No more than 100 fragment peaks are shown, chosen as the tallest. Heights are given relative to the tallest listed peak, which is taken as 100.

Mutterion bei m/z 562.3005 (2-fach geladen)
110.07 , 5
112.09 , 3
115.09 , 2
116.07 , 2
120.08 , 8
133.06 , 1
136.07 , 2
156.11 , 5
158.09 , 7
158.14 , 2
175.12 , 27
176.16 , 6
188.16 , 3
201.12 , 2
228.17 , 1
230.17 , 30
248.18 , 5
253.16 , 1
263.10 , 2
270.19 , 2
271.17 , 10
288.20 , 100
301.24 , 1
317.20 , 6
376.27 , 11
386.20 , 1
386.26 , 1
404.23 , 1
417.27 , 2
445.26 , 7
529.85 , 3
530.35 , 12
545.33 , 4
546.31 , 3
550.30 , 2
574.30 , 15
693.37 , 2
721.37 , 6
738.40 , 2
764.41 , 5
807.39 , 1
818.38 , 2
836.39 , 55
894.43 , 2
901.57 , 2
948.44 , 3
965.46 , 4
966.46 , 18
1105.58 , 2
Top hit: [TMT6plex]-SQEFDLR (prob. 99%)
Formula: C46[13C]4H79N12[15N]O16
Theoretical neutral mass: 1122.5872 Da
Precursor mass error: -0.7 ppm
Explained intensity: 73%
Bond coverage: 6 of 6
Protein's organism: Nematostella vectensis
Measured neutral mass: 1122.586 Da
Residues the ladder does not order: none
Fragment assignments:
175.12 y1 +R
288.20 y2 +L
550.30 y4 +FD
807.39 y6 +QE
317.20 b1 +[TMT6plex]-S
445.26 b2 +Q
574.30 b3 +E
721.37 b4 +F
836.39 b5 +D
158.09 y1-NH3
270.19 y2-H2O
271.17 y2-NH3
386.20 y3-NH3
818.38 b5-H2O
417.27 a2
546.31 a3
693.37 a4
263.10 internal-FD
112.09 Imm-R-NH3
120.08 Imm-F
230.17 whole tag

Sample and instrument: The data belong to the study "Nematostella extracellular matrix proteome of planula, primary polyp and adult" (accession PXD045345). The sample originates from Nematostella vectensis. Sample details: material: decellularized mesoglea (extracellular matrix). The peptides come from proteins digested with trypsin. Measured on Q Exactive.